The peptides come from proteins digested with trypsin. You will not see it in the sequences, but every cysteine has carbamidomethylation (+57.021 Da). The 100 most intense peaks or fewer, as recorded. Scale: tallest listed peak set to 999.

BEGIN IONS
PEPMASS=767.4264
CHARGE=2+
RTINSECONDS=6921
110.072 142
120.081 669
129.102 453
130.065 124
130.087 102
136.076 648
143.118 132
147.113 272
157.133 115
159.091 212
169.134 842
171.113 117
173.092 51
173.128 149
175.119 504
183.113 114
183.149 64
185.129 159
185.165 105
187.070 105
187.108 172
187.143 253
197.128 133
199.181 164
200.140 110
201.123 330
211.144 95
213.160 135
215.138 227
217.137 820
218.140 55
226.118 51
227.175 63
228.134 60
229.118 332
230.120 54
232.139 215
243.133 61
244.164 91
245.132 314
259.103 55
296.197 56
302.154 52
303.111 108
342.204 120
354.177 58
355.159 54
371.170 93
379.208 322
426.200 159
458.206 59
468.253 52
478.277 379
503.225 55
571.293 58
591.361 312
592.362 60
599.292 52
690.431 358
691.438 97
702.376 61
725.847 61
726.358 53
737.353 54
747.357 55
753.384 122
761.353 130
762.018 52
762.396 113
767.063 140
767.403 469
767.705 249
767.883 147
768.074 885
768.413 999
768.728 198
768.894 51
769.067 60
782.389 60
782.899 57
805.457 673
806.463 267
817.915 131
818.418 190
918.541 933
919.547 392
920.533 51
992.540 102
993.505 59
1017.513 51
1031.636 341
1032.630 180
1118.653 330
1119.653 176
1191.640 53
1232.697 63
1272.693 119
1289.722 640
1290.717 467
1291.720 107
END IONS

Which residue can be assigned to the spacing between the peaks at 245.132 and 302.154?
Observed 57.022, residue mass 57.021, matched to glycine (G).

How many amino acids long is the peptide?
14 residues long.

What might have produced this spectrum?
LMGNSLLDVIVFGR
Match probability: 99%

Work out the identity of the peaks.
- 120.081: immonium F
- 173.128: int. SL-CO
- 175.119: y1
- 183.113: int. SL-H2O
- 185.165: int. VI-CO
- 199.181: int. LL-CO
- 201.123: int. SL
- 213.160: int. VI
- 217.137: a2
- 218.140: a2 isotope
- 227.175: int. LL
- 229.118: int. LD
- 230.120: int. LD isotope
- 232.139: y2
- 245.132: b2
- 259.103: int. GNS
- 302.154: b3
- 303.111: int. MGN
- 342.204: int. LLD
- 379.208: y3
- 478.277: y4
- 503.225: b5
- 591.361: y5
- 592.362: y5 isotope
- 599.292: b6-NH3
- 690.431: y6
- 691.438: y6 isotope
- 702.376: y13-NH3(2+)
- 805.457: y7
- 806.463: y7 isotope
- 918.541: y8
- 919.547: y8 isotope
- 1031.636: y9
- 1118.653: y10
- 1119.653: y10 isotope
- 1232.697: y11
- 1272.693: y12-NH3
- 1289.722: y12
- 1290.717: y12 isotope
- 1291.720: y12 2nd isotope